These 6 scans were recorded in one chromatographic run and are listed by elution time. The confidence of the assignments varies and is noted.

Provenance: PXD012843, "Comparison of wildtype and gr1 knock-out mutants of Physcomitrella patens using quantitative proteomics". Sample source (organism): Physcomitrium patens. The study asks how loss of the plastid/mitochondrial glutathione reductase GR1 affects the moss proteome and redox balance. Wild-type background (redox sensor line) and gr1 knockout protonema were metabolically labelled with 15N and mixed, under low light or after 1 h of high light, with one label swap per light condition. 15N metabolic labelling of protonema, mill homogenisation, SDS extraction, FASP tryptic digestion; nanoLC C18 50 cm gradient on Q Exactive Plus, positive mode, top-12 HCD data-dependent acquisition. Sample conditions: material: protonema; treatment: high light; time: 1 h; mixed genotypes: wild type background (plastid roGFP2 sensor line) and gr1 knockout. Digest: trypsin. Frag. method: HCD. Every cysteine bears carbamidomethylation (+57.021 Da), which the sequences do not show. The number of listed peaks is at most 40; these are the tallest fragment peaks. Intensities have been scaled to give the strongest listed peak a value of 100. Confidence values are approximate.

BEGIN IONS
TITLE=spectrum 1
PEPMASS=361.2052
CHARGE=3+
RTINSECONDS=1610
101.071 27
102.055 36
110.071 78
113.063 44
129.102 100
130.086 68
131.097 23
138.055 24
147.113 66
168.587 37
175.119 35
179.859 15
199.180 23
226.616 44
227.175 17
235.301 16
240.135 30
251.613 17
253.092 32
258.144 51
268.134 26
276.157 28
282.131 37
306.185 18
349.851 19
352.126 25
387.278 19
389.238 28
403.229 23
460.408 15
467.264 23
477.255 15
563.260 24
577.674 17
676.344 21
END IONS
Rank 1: KDHAQLLEK
How sure: 0.95
Other candidates: n/a
Peak annotations:
| m/z | ion |
|---|---|
| 101.07 | Q immonium |
| 102.06 | E immonium |
| 110.07 | H immonium |
| 129.10 | y(1)-H2O |
| 130.09 | y(1)-NH3 |
| 147.11 | y(1) |
| 199.18 | internal LL-CO |
| 226.62 | b(4)++ |
| 227.18 | internal LL |
| 253.09 | internal DH |
| 258.14 | y(2)-H2O |
| 276.16 | y(2) |
| 282.13 | b(5)-NH3++ |
| 389.24 | y(3) |
| 477.26 | y(8)++ |
| 563.26 | b(5)-NH3 |
| 676.34 | b(6)-NH3 |

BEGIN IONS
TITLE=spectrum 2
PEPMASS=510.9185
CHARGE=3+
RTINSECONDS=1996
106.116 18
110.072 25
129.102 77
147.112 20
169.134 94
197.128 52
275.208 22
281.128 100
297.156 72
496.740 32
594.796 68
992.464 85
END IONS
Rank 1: EGGVPVSGGGQSEDKK
How sure: 0.90
Other candidates: n/a
Peak annotations:
| m/z | ion |
|---|---|
| 129.10 | y(1)-H2O |
| 147.11 | y(1) |
| 275.21 | y(2) |
| 496.74 | y(10)++ |
| 594.80 | y(12)++ |
| 992.46 | y(10) |

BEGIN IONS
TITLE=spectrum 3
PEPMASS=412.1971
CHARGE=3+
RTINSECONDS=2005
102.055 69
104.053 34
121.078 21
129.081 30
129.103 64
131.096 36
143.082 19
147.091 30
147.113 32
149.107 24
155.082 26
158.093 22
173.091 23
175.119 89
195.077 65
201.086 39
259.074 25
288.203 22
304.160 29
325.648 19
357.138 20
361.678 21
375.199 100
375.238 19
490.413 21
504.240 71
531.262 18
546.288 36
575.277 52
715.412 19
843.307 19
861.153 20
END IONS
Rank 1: MKAEAEAEAER
How sure: 0.98
Other candidates: n/a
Peak annotations:
| m/z | ion |
|---|---|
| 102.06 | E immonium |
| 104.05 | M immonium |
| 158.09 | y(1)-NH3 |
| 175.12 | y(1) |
| 304.16 | y(2) |
| 375.20 | y(3) |
| 504.24 | y(4) |
| 531.26 | b(5) |
| 575.28 | y(5) |

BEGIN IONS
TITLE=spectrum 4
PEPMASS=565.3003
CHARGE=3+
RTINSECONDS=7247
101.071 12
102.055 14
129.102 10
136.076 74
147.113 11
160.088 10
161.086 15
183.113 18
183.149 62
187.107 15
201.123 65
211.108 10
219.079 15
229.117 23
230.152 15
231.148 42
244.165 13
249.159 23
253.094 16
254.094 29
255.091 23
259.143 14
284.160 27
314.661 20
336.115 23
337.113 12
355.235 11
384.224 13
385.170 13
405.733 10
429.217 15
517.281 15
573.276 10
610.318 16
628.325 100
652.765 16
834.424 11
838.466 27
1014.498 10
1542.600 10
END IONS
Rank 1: EVPLAM[+15.9949]AQPIPEGTPK
How sure: 0.90
Other candidates: n/a
Peak annotations:
| m/z | ion |
|---|---|
| 101.07 | Q immonium |
| 102.06 | a(1) |
| 129.10 | y(1)-H2O |
| 147.11 | y(1) |
| 201.12 | a(2) |
| 211.11 | b(2)-H2O |
| 229.12 | b(2) |
| 244.17 | y(2) |
| 384.22 | y(4)-H2O |
| 385.17 | internal PEGT |
| 429.22 | internal PLAM[+15.9949] |
| 610.32 | y(6)-H2O |
| 628.33 | y(6) |
| 838.47 | y(8) |

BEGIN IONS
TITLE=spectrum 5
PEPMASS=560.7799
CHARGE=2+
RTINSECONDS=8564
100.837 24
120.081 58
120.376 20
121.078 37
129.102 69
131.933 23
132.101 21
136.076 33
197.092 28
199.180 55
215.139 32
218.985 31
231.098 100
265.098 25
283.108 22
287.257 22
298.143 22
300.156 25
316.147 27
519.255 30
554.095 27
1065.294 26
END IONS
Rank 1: unassigned

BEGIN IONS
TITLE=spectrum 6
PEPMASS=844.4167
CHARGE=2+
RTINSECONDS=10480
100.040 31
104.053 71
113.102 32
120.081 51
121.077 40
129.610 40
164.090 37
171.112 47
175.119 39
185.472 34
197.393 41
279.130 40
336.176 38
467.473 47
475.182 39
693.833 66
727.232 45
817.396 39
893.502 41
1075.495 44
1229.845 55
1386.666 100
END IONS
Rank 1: GLMPTLEEALEEAER
How sure: 0.85
Other candidates: n/a
Peak annotations:
| m/z | ion |
|---|---|
| 104.05 | M immonium |
| 171.11 | b(2) |
| 175.12 | y(1) |
| 693.83 | y(12)++ |
| 817.40 | y(7) |
| 1075.50 | y(9) |
| 1386.67 | y(12) |